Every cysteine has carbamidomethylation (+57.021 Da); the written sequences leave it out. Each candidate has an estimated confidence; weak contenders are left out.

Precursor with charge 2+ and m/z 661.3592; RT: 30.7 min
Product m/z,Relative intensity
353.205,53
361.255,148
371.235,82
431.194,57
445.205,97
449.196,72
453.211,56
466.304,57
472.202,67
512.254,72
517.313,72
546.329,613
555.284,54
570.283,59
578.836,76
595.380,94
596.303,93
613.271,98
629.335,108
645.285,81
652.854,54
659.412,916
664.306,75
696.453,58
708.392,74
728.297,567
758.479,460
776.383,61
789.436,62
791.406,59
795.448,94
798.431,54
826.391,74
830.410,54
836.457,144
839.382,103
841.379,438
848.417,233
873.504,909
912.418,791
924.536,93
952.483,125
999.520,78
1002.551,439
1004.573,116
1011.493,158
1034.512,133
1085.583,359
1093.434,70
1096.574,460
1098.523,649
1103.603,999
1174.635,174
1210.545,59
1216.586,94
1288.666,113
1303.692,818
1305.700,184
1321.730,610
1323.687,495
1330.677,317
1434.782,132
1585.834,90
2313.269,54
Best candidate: FATEDVLANTLK, probability 0.99
Formula: C59H96N14O20 | Matched intensity: 36% | Cleavages seen: 7 of 11 | Order not fixed by the main ion series: A8-K12
Assignments: 546.329 is y_5, 659.412 is y_6, 758.479 is y_7, 873.504 is y_8, 1002.551 is y_9, 1103.603 is y_10, 1174.635 is y_11, 776.383 is b_7, 371.235 is y_7-17^2, 1085.583 is y_10-18, 431.194 is b_4-18, 645.285 is b_6-18

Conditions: The sample was sourced from Phytophthora nicotianae. Experimental condition: material: zoospore flagella membrane fraction; time: zoospore stage; medium: V8 liquid medium, then 2% water agar for 7 days, zoospores released in water; extract: membrane-enriched (Mem-PER), SDS-PAGE gel band in-gel tryptic digest. Digested with trypsin. Data acquired on timsTOF Pro.